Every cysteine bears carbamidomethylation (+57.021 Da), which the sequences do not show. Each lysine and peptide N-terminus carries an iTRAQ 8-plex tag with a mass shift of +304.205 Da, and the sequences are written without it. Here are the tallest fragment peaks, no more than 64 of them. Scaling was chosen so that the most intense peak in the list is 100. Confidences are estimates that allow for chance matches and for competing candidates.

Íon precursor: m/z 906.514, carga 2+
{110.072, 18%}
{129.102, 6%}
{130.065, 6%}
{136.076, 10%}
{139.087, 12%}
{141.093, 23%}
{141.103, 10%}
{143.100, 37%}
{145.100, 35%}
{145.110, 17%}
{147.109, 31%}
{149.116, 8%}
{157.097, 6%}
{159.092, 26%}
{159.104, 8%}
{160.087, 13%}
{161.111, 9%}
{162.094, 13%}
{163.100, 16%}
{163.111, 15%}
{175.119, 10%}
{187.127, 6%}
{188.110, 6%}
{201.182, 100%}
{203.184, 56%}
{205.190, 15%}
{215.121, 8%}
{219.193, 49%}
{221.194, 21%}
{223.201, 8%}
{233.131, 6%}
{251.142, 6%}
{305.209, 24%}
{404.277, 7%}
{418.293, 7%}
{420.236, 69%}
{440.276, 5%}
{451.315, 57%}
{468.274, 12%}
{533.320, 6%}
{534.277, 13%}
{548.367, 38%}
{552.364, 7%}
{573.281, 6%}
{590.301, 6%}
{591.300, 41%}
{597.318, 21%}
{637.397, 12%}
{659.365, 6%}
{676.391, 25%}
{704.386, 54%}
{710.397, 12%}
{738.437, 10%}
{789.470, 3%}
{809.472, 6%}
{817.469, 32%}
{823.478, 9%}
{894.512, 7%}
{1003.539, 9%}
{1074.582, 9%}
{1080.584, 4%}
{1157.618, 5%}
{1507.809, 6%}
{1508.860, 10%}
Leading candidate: DNGIIWATWK (very high, 99%)
Theoretical neutral mass: 1811.0191 Da | Intensity explained: 35% | Bonds covered: 9 of 9 | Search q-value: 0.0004 | Organism: Homo sapiens | Termini: one end was not made by the enzyme
Labelled peaks:
{110.072, 18%} "n/a"
{129.102, 6%} "n/a"
{130.065, 6%} "n/a"
{136.076, 10%} "n/a"
{139.087, 12%} "n/a"
{141.093, 23%} "n/a"
{141.103, 10%} "n/a"
{143.100, 37%} "n/a"
{145.100, 35%} "n/a"
{145.110, 17%} "n/a"
{147.109, 31%} "n/a"
{149.116, 8%} "n/a"
{157.097, 6%} "n/a"
{159.092, 26%} "imm. W"
{159.104, 8%} "n/a"
{160.087, 13%} "n/a"
{161.111, 9%} "n/a"
{162.094, 13%} "n/a"
{163.100, 16%} "n/a"
{163.111, 15%} "n/a"
{175.119, 10%} "n/a"
{187.127, 6%} "n/a"
{188.110, 6%} "n/a"
{201.182, 100%} "n/a"
{203.184, 56%} "n/a"
{205.190, 15%} "n/a"
{215.121, 8%} "n/a"
{219.193, 49%} "n/a"
{221.194, 21%} "n/a"
{223.201, 8%} "n/a"
{233.131, 6%} "n/a"
{251.142, 6%} "n/a"
{305.209, 24%} "tag ion"
{404.277, 7%} "n/a"
{418.293, 7%} "n/a"
{420.236, 69%} "b(1)"
{440.276, 5%} "n/a"
{451.315, 57%} "y(1)"
{468.274, 12%} "n/a"
{533.320, 6%} "n/a"
{534.277, 13%} "b(2)"
{548.367, 38%} "n/a"
{552.364, 7%} "n/a"
{573.281, 6%} "b(3)-18"
{590.301, 6%} "n/a"
{591.300, 41%} "b(3)"
{597.318, 21%} "n/a"
{637.397, 12%} "y(2)"
{659.365, 6%} "n/a"
{676.391, 25%} "a(4)"
{704.386, 54%} "b(4)"
{710.397, 12%} "n/a"
{738.437, 10%} "y(3)"
{789.470, 3%} "a(5)"
{809.472, 6%} "y(4)"
{817.469, 32%} "b(5)"
{823.478, 9%} "n/a"
{894.512, 7%} "n/a"
{1003.539, 9%} "b(6)"
{1074.582, 9%} "b(7)"
{1080.584, 4%} "n/a"
{1157.618, 5%} "b(8)-18"
{1507.809, 6%} "n/a"
{1508.860, 10%} "n/a"

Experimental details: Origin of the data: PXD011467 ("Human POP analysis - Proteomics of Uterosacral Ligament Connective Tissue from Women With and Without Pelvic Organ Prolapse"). Taxon: Homo sapiens. Sample details: material: uterosacral ligament connective tissue. Digested with trypsin. The mass spectrometer used for acquisition was Q Exactive.